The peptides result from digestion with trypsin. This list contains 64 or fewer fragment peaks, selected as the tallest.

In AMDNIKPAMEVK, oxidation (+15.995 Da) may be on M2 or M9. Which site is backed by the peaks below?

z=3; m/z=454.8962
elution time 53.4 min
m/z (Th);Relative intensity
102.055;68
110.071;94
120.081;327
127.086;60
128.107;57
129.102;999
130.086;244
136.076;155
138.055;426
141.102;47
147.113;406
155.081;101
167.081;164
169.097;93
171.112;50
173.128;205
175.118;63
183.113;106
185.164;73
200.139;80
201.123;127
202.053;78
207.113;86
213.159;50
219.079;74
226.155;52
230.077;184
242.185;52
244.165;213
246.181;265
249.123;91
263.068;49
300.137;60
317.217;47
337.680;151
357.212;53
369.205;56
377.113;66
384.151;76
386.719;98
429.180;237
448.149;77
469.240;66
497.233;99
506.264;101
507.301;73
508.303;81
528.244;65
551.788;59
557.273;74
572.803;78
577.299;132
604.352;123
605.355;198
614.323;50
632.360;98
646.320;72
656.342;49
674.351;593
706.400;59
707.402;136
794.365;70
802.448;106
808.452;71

The modification must be on M2, not on M9, to fit y_6^2 at 337.680, y_5 at 577.299 and y_6 at 674.351. M2 carries the modification: AM(ox)DNIKPAMEVK.

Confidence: 99%
Peaks accounted for: {"y_1-18": 129.102, "y_6": 674.351, "y_1": 147.113, "y_2": 246.181, "y_1-17": 130.086, "int PAME": 429.180, "y_6^2": 337.680, "y_5": 577.299, "y_7": 802.448, "y_4": 506.264, "b_2-64": 155.081, "b_5-64": 497.233, "y_10^2": 572.803, "b_4": 448.149, "b_4-64": 384.151, "b_2": 219.079, "y_11^2": 646.320, "imm E": 102.055, "int M(ox)DN": 377.113, "int PAM": 300.137, "y_3-18": 357.212, "y_11-64^2": 614.323, "y_6-18": 656.342}